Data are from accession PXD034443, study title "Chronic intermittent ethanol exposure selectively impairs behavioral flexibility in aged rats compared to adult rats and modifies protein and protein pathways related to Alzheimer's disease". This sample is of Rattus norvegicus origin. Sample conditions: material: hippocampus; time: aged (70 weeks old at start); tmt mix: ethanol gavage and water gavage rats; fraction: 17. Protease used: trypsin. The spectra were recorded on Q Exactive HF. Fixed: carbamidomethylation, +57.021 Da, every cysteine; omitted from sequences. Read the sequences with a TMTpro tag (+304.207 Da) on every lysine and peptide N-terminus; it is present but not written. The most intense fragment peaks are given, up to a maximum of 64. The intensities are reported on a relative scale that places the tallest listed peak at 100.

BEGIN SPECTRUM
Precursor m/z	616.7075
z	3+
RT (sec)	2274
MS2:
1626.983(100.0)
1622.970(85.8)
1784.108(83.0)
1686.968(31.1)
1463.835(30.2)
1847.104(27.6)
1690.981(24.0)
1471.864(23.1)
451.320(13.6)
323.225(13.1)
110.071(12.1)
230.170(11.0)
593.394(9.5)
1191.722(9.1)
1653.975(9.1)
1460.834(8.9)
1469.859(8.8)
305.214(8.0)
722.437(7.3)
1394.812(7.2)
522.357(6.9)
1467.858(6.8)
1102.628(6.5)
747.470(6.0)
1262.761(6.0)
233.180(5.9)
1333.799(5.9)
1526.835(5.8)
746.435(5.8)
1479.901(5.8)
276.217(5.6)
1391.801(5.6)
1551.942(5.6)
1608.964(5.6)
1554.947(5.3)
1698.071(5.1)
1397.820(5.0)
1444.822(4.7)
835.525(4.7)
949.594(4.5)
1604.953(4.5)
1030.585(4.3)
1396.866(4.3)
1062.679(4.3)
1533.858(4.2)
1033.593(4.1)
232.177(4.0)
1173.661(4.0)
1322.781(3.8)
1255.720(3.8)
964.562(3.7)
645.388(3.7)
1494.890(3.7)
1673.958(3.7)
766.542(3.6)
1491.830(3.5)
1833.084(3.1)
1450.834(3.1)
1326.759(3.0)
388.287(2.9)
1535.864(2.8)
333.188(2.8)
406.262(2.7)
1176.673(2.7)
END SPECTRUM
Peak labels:
m/z 305.21: cleaved tag
m/z 451.32: y1
m/z 522.36: y2
m/z 593.39: y3
m/z 722.44: y4
m/z 835.53: y5
m/z 949.59: b3-CH4SO
m/z 964.56: y6
m/z 1062.68: b4-CH4SO
m/z 1191.72: b5-CH4SO
m/z 1255.72: b5
m/z 1262.76: b6-CH4SO
m/z 1326.76: b6
m/z 1333.80: b7-CH4SO
m/z 1396.87: y7
Rank 1: M[+15.9949]KELEAAK - 0.90
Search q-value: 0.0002 | Neutral mass: 1847.101 Da | Residues the ladder does not order: none